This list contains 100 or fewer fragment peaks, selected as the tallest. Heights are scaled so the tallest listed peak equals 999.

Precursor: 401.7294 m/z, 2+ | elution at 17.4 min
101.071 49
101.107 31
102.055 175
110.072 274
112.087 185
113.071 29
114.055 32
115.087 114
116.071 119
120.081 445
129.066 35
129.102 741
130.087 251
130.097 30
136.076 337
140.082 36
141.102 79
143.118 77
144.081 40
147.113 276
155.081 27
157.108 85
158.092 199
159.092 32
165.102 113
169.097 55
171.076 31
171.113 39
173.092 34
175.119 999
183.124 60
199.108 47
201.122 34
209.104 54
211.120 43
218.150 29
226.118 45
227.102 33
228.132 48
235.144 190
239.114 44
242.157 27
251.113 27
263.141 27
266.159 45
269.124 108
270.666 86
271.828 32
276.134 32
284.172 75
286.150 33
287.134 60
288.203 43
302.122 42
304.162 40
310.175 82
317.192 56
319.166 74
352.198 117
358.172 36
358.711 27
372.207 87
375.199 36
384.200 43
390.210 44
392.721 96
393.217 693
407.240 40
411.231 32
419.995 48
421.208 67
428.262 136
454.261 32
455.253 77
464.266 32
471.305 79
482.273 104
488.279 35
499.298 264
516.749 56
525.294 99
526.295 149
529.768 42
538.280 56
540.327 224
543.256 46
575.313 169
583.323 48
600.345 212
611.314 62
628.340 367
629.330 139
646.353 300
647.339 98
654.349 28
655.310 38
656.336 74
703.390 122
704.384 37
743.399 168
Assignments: 175.119 y1+, 393.217 p-NH3++, 628.340 b6+, 646.353 y6+, 499.298 b5+, 600.345 a6+, 158.092 y1-NH3+, 112.087 imm. R-NH3, 102.055 imm. E, 575.313 y5+, 629.330 y6-NH3+, 428.262 b4+, 482.273 b5-NH3+, 392.721 p-H2O++, 157.108 y1-H2O+, 471.305 a5+, 611.314 b6-NH3+, 287.134 y2-NH3+, 211.120 b2-NH3+, 304.162 y2+, 358.172 y3-NH3+, 375.199 y3+, 488.279 y4+, 286.150 y2-H2O+, 411.231 b4-NH3+
Candidate: RASLAER 99%
Bond coverage: 6 of 6
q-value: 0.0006
From protein: Exocyst complex component 3-like 2 (Exoc3l2, D3YUP5)
Position in protein: 141-147
Taxon: Mus musculus
Residues the ladder does not order: none

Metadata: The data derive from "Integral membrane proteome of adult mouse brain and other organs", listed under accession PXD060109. Organism of origin: Mus musculus. Sample conditions: genotype: wild type; material: kidney; extract: integral membrane fraction (carbonate-extracted); time: adult. The proteins underwent trypsin digestion.